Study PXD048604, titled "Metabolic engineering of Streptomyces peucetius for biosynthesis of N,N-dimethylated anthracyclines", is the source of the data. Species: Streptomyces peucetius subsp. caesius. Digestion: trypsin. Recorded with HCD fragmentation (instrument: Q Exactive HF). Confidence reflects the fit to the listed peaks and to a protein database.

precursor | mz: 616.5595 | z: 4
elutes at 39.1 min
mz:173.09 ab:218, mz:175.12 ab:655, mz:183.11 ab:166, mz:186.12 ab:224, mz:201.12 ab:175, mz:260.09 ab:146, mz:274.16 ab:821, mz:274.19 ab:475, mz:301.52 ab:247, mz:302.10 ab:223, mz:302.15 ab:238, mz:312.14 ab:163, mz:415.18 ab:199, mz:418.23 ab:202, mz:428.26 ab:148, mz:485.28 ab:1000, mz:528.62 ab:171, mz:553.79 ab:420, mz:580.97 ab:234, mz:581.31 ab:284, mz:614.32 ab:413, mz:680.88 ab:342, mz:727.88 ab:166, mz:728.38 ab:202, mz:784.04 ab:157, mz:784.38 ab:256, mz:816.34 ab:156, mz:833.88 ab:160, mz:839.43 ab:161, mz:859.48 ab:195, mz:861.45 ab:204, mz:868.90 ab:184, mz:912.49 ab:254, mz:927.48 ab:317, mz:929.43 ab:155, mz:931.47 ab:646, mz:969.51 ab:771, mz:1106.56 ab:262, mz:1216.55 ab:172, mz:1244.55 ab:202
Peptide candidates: {"IDDDGRGSLPMTVHGGGALEGGPVR": "99%"}
PTMs: none | Chemical formula: C102H167N33O36S | Monoisotopic mass: 2462.1972 Da | Precursor error: +4.7 ppm | Explained intensity: 48% | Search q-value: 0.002
Assignments: 485.28 y5 | 969.51 y11 | 175.12 y1 | 274.19 y2 | 553.79 y12++ | 614.32 y6 | 1106.56 y12 | 784.38 y24+++ M+1 | 912.49 y10 | 186.12 y3++ | 868.90 b18++ | 201.12 a2 | 784.04 y24+++ | 816.34 b8 | 929.43 b9 | 428.26 y4